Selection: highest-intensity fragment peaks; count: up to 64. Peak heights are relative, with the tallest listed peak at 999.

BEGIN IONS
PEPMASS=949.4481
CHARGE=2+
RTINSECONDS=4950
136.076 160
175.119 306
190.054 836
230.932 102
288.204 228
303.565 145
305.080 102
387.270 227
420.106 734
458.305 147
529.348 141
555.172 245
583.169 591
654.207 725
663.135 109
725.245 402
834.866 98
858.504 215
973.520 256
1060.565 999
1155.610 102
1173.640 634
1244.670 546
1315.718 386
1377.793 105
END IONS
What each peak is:
- 136.076: immonium Y
- 175.119: y1
- 190.054: b1
- 288.204: y2
- 305.080: b2
- 387.270: y3
- 420.106: b3
- 458.305: y4
- 529.348: y5
- 555.172: a4
- 583.169: b4
- 654.207: b5
- 725.245: b6
- 858.504: y8
- 973.520: y9
- 1060.565: y10
- 1173.640: y11
- 1244.670: y12
- 1315.718: y13
Possible identities:
#1 (ac)-M(ox)DDYAALSDSELAAVLR (confident, 99%)
Mods: acetylation on the N-terminus and oxidation on M1
Molecular formula: C80H128N20O31S
Error: +2.2 ppm
Share of listed intensity explained: 92%
Cleavages seen: 14 of 16
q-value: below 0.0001
Source protein: EMD protein (EMD, Q3SX08)
Protein positions: 1-17
Taxon: Bos taurus
Neutral mass: 1896.882 Da
Order not fixed by the main ion series: S10-L12

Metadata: Origin (species): Bos taurus. Protein digestion was performed with trypsin. Measurements were performed with Q Exactive HF as the instrument.